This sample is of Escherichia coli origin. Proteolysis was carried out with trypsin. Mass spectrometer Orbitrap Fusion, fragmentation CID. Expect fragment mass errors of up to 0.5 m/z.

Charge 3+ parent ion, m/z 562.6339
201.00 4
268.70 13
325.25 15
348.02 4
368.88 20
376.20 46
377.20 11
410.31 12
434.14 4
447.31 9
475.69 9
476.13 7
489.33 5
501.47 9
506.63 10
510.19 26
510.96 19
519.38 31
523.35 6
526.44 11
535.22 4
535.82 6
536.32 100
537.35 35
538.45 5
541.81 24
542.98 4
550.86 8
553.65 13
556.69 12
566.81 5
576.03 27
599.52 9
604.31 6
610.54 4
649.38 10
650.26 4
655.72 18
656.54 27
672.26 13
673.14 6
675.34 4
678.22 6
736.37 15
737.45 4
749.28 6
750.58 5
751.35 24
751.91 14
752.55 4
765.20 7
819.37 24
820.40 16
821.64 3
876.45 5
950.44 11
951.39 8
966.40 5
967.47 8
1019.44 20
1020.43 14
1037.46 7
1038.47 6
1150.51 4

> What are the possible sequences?
[+229.1629]-AQAGDFMSLC[+57.0215]K[+229.1629]
Posterior probability: 99%
Runners-up: nothing close

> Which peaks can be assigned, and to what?
376.20 -> y1, 536.32 -> y2, 268.70 -> y2^2+, 649.38 -> y3, 325.25 -> y3^2+, 736.37 -> y4, 368.88 -> y4^2+, 434.14 -> y5^2+, 672.26 -> b5, 819.37 -> b6, 410.31 -> b6^2+, 950.44 -> b7, 475.69 -> b7^2+, 1037.46 -> b8, 519.38 -> b8^2+, 1150.51 -> b9, 576.03 -> b9^2+, 655.72 -> b10^2+, 1019.44 -> b8-H2O, 510.19 -> b8-H2O^2+, 566.81 -> b9-H2O^2+, 377.20 -> y1 isotope, 537.35 -> y2 isotope, 650.26 -> y3 isotope, 673.14 -> b5 isotope, 737.45 -> y4 isotope, 820.40 -> b6 isotope, 951.39 -> b7 isotope, 1020.43 -> b8-H2O isotope, 1038.47 -> b8 isotope

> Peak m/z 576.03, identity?
m/z: 576.03 | Ion: b9^2+ | Description: the first 9 residues (AQAGDFMSL), charge 2+

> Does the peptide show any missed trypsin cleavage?
No.

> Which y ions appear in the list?
y1, y2, y3, y4 and y5.

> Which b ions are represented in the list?
b5, b6, b7, b8, b9 and b10.